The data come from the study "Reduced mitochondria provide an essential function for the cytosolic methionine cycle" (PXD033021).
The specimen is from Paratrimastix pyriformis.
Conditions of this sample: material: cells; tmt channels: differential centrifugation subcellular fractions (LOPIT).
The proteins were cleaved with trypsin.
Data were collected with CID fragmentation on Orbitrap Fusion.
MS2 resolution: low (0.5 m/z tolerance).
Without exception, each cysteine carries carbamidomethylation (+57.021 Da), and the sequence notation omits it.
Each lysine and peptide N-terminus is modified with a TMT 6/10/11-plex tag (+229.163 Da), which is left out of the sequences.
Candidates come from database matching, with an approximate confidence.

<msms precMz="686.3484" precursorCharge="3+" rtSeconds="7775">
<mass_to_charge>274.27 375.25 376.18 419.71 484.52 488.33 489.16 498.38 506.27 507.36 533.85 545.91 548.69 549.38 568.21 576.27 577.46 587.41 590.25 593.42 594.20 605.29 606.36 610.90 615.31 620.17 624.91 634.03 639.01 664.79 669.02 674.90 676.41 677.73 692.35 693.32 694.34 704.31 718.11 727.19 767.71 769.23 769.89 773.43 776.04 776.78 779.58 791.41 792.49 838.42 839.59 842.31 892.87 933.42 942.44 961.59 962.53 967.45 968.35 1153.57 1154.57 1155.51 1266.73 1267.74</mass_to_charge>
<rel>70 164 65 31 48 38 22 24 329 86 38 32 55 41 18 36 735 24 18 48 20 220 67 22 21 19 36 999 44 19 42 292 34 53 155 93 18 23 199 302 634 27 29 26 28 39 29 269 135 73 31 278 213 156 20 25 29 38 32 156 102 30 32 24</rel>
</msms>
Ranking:
* ACDVYEEGLVSVMTVR, probability 99%
Elemental formula: C85[13C]4H146N21[15N]O29S2
Theoretical neutral mass: 2056.0172 Da
Share of listed intensity explained: 80%
Cleavages seen: 11 of 15
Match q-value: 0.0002
Protein match: Pre-mRNA-splicing factor SYF1 (PAPYR_5977, A0ABQ8ULS6)
Location: 259-274
Ions assigned: 274.27 (y2), 375.25 (y3), 488.33 (y4-H2O), 506.27 (y4), 507.36 (y4 isotope), 545.91 (y10++), 576.27 (b3), 577.46 (b8++), 587.41 (y5-H2O), 605.29 (y5), 606.36 (y5 isotope), 624.91 (b9-H2O++), 634.03 (b9++), 692.35 (y6), 718.11 (b11-H2O++), 727.19 (b11++), 767.71 (b12-H2O++), 773.43 (y7-H2O), 791.41 (y7), 792.49 (y7 isotope), 838.42 (b5), 839.59 (b5 isotope), 842.31 (b13++), 892.87 (b14++), 933.42 (b15-H2O++ or b15-NH3++), 961.59 (y9), 967.45 (b6), 1153.57 (b8), 1154.57 (b8 isotope)